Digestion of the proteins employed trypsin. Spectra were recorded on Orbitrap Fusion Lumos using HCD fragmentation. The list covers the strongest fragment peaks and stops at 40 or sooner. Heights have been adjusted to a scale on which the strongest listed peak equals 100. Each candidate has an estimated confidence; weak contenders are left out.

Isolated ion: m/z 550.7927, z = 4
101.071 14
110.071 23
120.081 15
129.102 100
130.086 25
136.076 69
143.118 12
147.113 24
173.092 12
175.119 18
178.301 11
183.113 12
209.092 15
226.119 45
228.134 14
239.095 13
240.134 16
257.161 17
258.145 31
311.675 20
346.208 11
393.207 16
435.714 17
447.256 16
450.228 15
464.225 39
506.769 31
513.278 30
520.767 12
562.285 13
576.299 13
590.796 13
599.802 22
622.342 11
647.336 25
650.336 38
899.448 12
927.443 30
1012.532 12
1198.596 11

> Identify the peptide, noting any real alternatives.
LNERHYGGLTGLNKAETAQK
Confidence: 99%
Other candidates: none

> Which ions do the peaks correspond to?
Q immonium	101.071
H immonium	110.071
y1-H2O+	129.102
y1-NH3+	130.086
Y immonium	136.076
y1+	147.113
int(TA)	173.092
b2+	228.134
y2-H2O+	257.161
y2-NH3+	258.145
y3+	346.208
b7++	435.714
y4+	447.256
b8++	464.225
b4+	513.278
b9++	520.767
b10-H2O++	562.285
y5+	576.299
b11-H2O++	590.796
b11++	599.802
a5+	622.342
y6+	647.336
b5+	650.336
a8+	899.448
b8+	927.443
b11+	1198.596

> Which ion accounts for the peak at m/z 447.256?
Assignment for m/z 447.256: y4+, i.e. the last 4 residues (TAQK), charge 1+.

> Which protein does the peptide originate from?
Phosphoglycerate mutase (O3P69_017993, A0AAW0TIS7), residues 147 to 166.